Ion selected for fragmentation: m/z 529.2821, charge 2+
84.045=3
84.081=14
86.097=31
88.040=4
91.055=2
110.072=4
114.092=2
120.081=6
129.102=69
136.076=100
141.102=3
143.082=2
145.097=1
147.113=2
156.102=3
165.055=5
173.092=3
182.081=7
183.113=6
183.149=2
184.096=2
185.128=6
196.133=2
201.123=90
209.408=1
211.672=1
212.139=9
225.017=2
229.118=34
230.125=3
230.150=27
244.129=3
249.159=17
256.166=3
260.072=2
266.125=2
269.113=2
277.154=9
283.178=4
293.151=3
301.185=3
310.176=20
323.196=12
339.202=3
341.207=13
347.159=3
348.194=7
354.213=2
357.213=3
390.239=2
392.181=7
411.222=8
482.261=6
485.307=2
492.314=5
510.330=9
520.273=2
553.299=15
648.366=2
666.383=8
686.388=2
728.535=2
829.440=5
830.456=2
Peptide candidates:
- DLYLAATKY (near certain, 99%)
Mods: none
Share of listed intensity explained: 69%
Bonds covered: 7 of 8
From protein: Kelch-like protein 28 (KLHL28, Q9NXS3)
Position in protein: 151-159
Peaks accounted for:
* 182.081 = y1
* 310.176 = y2
* 411.222 = y3
* 482.261 = y4
* 553.299 = y5
* 277.154 = y5++
* 666.383 = y6
* 829.440 = y7
* 229.118 = b2
* 392.181 = b3
* 293.151 = y2-NH3
* 648.366 = y6-H2O
* 88.040 = a1
* 201.123 = a2
* 520.273 = precursor-H2O++
* 143.082 = internal-AA
* 145.097 = internal-AT-CO
* 173.092 = internal-AT
* 185.128 = internal-LA
* 212.139 = internal-TK-H2O
* 230.150 = internal-TK
* 244.129 = internal-AAT
* 256.166 = internal-LAA
* 283.178 = internal-ATK-H2O
* 301.185 = internal-ATK
* 348.194 = internal-YLA
* 357.213 = internal-LAAT
* 390.239 = internal-LYL
* 84.081 = imm. K-NH3
* 86.097 = imm. L/I
* 136.076 = imm. Y

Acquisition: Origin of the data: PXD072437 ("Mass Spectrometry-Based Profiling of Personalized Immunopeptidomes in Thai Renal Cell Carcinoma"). Source organism: Homo sapiens. Tissue pulverised and lysed; HLA class I complexes immunopurified with W6/32 antibody on Protein G; peptides eluted in 10% acetic acid; offline RP-HPLC into 11 pooled fractions; nano LC-MS/MS on Q Exactive, label-free. Sample details: material: kidney tumour tissue; clinical group: renal cell carcinoma; extract: HLA class I immunopeptides (W6/32 immunoprecipitation); fraction: 3. The analysis was done without digesting the sample with a protease. Run on Q Exactive HF.